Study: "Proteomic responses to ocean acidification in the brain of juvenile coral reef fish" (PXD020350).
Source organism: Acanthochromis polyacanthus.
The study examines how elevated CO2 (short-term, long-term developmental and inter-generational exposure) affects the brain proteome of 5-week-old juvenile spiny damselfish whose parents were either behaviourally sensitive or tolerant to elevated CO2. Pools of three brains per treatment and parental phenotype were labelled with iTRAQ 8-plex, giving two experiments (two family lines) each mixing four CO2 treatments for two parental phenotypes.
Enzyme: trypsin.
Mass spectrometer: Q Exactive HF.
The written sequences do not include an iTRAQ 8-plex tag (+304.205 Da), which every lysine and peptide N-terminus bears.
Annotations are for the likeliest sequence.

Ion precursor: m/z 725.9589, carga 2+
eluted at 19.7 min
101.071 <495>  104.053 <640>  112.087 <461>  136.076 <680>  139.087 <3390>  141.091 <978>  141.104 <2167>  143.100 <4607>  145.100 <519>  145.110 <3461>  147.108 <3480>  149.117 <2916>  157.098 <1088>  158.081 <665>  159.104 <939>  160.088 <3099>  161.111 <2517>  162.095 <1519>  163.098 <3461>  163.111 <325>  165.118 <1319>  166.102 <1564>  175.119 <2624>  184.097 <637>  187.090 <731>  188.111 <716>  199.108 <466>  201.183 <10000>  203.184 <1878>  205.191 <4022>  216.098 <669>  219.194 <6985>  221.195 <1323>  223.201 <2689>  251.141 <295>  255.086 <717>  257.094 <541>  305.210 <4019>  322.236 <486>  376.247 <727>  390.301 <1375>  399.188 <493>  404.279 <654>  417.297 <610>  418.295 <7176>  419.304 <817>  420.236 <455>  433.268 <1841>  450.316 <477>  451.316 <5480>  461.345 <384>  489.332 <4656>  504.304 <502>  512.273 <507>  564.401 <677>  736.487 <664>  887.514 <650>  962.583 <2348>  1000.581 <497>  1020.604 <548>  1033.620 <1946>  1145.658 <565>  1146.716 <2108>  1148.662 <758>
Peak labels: y1+ +K 451.316, y2+ +I 564.401, y4+ +TA 736.487, y5++ +E 433.268, y6+ +P 962.583, y7+ +A 1033.620, b1+ +I 418.295, b2+ +A 489.332, b6+ 887.514, a1+ 390.301, a2+ 461.345, APET internal 399.188, PETAI internal 512.273, tag ion 305.210
Top candidate: IAPETAIK
Confidence in the match: good
Formula: C52[13C]14H115N15[15N]2O18; Mass error: +1.1 ppm; Precursor neutral mass: 1449.903 Da; Residues the ladder does not order: T5-A6